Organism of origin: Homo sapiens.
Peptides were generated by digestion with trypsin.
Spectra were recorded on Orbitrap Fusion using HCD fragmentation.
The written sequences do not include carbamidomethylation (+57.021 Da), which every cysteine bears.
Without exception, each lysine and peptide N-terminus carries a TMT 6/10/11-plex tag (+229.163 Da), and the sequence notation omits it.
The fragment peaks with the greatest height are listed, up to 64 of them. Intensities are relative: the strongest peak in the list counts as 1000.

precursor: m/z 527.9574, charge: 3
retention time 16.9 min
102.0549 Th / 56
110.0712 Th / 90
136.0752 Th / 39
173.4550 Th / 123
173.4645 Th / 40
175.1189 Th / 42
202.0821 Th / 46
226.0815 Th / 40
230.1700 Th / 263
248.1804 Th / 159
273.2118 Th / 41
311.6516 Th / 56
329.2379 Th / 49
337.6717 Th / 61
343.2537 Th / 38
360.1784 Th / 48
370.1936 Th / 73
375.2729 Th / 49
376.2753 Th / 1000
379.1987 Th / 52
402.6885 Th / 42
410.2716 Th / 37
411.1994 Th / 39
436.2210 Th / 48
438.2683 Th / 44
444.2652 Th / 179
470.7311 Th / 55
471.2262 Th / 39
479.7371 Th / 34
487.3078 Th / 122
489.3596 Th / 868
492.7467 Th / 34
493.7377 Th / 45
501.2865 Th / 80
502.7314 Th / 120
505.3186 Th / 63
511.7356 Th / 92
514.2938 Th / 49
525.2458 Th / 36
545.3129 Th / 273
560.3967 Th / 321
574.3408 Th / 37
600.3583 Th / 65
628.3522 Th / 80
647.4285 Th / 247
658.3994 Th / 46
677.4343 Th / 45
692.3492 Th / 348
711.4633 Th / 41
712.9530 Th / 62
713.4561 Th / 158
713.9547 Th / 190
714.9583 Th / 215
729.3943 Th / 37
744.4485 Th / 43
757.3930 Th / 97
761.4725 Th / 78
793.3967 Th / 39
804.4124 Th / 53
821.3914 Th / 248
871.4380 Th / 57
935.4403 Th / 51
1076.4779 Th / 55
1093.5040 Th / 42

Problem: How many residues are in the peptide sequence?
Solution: Number of residues: 10.

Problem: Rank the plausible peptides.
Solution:
- VDTM(+15.99)ENSAIK - very high, 99%

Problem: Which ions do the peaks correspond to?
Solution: y1 +K 376.2753, y2 +I 489.3596, y3 +A 560.3967, y4 +S 647.4285, y5 +N 761.4725, b1 +V 329.2379, b2 +D 444.2652, b3 +T 545.3129, b4 +M(+15.99) 692.3492, b5 +E 821.3914, b6 +N 935.4403, b8 +SA 1093.5040, y5-NH3 744.4485, b4-CH4SO 628.3522, b5-CH4SO 757.3930, b6-CH4SO 871.4380, b8-NH3 1076.4779, a5 793.3967, int(NS) 202.0821, immonium E 102.0549, intact tag 230.1700

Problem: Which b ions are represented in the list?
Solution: b1, b2, b3, b4, b5, b6 and b8.

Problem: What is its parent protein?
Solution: Serine/threonine-protein phosphatase with EF-hands 1 (PPEF1, O14829), residues 466 to 475.